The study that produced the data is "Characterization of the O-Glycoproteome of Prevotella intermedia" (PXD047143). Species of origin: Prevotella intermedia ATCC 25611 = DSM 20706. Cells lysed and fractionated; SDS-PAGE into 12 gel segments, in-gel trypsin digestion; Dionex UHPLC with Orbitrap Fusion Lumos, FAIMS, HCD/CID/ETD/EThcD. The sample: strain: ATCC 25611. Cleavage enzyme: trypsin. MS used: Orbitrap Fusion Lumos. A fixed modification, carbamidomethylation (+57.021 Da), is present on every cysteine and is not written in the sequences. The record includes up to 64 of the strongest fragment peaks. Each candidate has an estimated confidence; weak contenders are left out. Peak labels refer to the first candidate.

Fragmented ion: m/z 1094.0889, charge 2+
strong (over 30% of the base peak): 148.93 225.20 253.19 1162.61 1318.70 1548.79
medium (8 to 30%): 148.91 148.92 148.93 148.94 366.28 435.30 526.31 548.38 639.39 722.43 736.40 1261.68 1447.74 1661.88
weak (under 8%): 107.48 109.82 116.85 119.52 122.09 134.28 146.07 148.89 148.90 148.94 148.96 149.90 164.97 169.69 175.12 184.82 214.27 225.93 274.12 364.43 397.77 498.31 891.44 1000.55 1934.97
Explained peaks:
- 175.12: y1
- 736.40: y6
- 1162.61: y10
- 1261.68: y11
- 1318.70: y12
- 1447.74: y13
- 1548.79: y14
- 1661.88: y15
- 1934.97: y17
- 253.19: b2
- 366.28: b3
- 526.31: b4
- 639.39: b5
- 722.43: b6-H2O
- 225.20: a2
- 498.31: a4
- 274.12: IC internal
Candidate: (+26.02)-LIICITEGVPTLDVVEAYR
Certainty: 85%
Precursor error: -1.1 ppm
Backbone bonds with an ion: 10 of 18
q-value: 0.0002
Source protein: Succinate--CoA ligase [ADP-forming] subunit alpha (sucD, A0A0H5B3L8)
Neutral mass: 2186.163 Da
Order not shown by the fragments: L1-I2, P10-D13, V14-Y18